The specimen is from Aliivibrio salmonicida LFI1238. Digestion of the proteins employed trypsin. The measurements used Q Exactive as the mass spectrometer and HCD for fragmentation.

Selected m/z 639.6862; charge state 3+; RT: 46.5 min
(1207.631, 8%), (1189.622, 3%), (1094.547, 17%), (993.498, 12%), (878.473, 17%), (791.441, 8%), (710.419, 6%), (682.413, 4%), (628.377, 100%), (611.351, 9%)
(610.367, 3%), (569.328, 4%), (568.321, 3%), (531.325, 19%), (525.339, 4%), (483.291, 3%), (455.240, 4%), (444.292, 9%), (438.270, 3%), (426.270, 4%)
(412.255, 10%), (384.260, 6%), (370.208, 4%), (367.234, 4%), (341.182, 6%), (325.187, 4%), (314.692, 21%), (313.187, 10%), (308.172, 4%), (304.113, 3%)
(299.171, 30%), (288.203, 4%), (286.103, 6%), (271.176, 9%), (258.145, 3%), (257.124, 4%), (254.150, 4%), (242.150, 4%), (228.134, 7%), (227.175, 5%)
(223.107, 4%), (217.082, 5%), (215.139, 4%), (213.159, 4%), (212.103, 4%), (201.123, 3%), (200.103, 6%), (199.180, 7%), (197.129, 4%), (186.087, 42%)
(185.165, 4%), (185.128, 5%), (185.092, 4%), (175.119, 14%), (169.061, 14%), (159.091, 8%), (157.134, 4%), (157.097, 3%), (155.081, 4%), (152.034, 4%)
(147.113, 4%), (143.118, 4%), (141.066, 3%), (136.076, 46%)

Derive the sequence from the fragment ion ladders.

From precursor m/z 639.6862 and charge 3+, the neutral mass comes to 1916.037 Da.

y ions in order from the C-terminus, measured from water plus a proton (19.018):
y1 175.119: +156.101 = R
y2 288.203: +113.084 = L/I
y 444.292: +156.089 = perhaps R, or G + V (order unknown)
y 531.325: +87.033 = S
y 628.377: +97.052 = P
y 791.441: +163.064 = Y
y 878.473: +87.032 = S
y 993.498: +115.025 = D
y 1094.547: +101.049 = T
y 1207.631: +113.084 = L/I
Gap from the last y ion to MH+: 709.41 = a gap, left open

b ladder, starting at 1.007 for a proton, read from the N-terminus:
b2 186.087: +185.080 = perhaps A + N, or G + Q (order unknown)
b3 299.171: +113.084 = L/I
b4 412.255: +113.084 = L/I
b5 483.291: +71.036 = A
b 611.351: +128.060 = perhaps Q, or A + G (order unknown)
b 710.419: +99.068 = V

That gives <185.080>LLA<128.060>VLTDSYPS<156.089>LR; these steps do not settle the rest. L = Leu or Ile.

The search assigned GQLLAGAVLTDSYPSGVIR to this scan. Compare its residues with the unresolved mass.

Gap 185.080 -> GQ (185.080)
Gap 128.060 -> GA (128.059)
Gap 156.089 -> GV (156.090)
The peptide's calculated mass is 1916.037 Da.

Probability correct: 0.99
Annotation: Imm-Y = 136.076; int(GV) = 157.097; int(LA-CO) = 157.134; b2-NH3 = 169.061; y1 = 175.119; int(PS) = 185.092; int(LA) = 185.128; int(VL-CO) = 185.165; b2 = 186.087; int(LT-H2O) = 197.129; int(LL-CO) = 199.180; int(AGA) = 200.103; int(VL) = 213.159; int(LT) = 215.139; int(TD) = 217.082; int(LL) = 227.175; int(GAV) = 228.134; int(QL) = 242.150; a3 = 271.176; int(TDS-H2O) = 286.103; y2 = 288.203; b3 = 299.171; int(TDS) = 304.113; int(LAGA) = 313.187; y6²⁺ = 314.692; int(PSGV) = 341.182; a4 = 384.260; b4 = 412.255; int(QLLA) = 426.270; y4 = 444.292; b5 = 483.291; y5 = 531.325; y6-H2O = 610.367; b7 = 611.351; y6 = 628.377; b8 = 710.419; y7 = 791.441; y8 = 878.473; y9 = 993.498; y10 = 1094.547; y11-H2O = 1189.622; y11 = 1207.631